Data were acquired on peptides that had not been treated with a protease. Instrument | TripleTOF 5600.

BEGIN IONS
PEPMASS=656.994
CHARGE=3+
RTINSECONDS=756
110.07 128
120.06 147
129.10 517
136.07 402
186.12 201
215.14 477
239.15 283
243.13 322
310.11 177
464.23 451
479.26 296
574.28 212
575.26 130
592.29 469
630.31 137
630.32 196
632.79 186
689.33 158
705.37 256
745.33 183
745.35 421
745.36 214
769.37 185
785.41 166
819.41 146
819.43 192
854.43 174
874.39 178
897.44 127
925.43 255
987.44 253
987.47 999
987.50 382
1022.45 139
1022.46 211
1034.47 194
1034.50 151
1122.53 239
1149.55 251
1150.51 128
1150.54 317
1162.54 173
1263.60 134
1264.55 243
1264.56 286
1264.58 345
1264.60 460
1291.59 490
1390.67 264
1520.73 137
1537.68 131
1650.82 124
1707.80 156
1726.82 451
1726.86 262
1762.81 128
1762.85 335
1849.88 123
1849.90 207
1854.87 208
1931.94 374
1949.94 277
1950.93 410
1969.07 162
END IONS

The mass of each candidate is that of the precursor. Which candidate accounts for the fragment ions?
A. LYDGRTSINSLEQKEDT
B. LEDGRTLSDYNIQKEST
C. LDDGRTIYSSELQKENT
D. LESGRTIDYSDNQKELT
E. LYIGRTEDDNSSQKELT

LEDGRTLSDYNIQKEST, option B. b and y ions matched: 5 for A, 16 for B, 3 for C, 6 for D and 6 for E.

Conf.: confident
Fragment matches: 987.47 [b9], 215.14 [a2], 592.29 [y5], 464.23 [y4], 1726.82 [y15], 136.07 [Y immonium], 1264.58 [b11], 1762.85 [b15], 243.13 [b2], 1150.54 [b10], 705.37 [y6], 925.43 [b16^2+], 1122.53 [a10], 574.28 [y5-H2O], 1849.90 [b16], 819.43 [y7], 632.79 [b11^2+], 769.37 [y13-NH3^2+], 854.43 [b8-H2O], 785.41 [b7], 689.33 [b12^2+], 120.06 [y1], 575.26 [y5-NH3]